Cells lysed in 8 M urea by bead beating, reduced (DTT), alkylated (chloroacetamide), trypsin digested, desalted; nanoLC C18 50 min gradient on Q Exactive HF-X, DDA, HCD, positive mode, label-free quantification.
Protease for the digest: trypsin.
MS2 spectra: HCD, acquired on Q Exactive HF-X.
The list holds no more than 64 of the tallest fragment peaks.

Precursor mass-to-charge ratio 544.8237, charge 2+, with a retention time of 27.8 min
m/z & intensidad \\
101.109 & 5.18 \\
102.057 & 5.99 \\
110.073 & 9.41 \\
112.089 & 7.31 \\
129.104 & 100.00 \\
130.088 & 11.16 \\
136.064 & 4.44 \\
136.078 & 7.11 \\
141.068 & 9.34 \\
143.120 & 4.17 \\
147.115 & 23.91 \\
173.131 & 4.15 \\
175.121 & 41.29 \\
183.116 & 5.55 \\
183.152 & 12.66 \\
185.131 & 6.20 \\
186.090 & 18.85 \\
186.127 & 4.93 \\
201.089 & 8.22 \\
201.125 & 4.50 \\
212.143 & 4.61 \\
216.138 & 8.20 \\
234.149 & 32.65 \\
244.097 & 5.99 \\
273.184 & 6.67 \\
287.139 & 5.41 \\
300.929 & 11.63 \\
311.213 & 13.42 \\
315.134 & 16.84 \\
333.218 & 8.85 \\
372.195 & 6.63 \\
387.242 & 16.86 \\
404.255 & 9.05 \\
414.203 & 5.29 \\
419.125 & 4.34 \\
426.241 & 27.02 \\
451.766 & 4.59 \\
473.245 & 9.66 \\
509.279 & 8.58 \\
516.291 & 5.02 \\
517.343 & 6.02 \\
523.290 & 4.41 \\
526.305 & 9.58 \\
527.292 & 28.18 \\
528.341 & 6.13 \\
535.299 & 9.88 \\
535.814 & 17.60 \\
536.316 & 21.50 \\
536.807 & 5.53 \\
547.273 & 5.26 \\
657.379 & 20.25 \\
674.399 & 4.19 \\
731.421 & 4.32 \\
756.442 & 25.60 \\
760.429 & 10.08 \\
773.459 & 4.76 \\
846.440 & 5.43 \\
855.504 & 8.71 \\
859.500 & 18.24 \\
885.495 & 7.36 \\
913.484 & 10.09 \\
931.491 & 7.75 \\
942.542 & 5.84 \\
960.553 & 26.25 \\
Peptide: KTVNEIAVSK (0.90)
Modifications: none
Matched intensity: 50%
Cleavages seen: 8 of 9
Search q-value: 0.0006
From protein: Xanthine phosphoribosyltransferase (xpt, A0A1D2K871)
Species: Brochothrix thermosphacta
Measured neutral mass: 1087.633 Da
Explained peaks:
| m/z | ion |
|---|---|
| 147.12 | y(1) +K |
| 234.15 | y(2) +S |
| 333.22 | y(3) +V |
| 404.26 | y(4) +A |
| 517.34 | y(5) +I |
| 760.43 | y(7) +NE |
| 859.50 | y(8) +V |
| 960.55 | y(9) +T |
| 756.44 | b(7) |
| 855.50 | b(8) +V |
| 942.54 | b(9) +S |
| 129.10 | y(1)-18 |
| 130.09 | y(1)-17 |
| 216.14 | y(2)-18 |
| 212.14 | b(2)-18 |
| 311.21 | b(3)-18 |
| 426.24 | b(4)-17 |
| 101.11 | a(1) |
| 535.81 | precursor-18^2 |
| 536.32 | precursor-17^2 |
| 102.06 | imm E |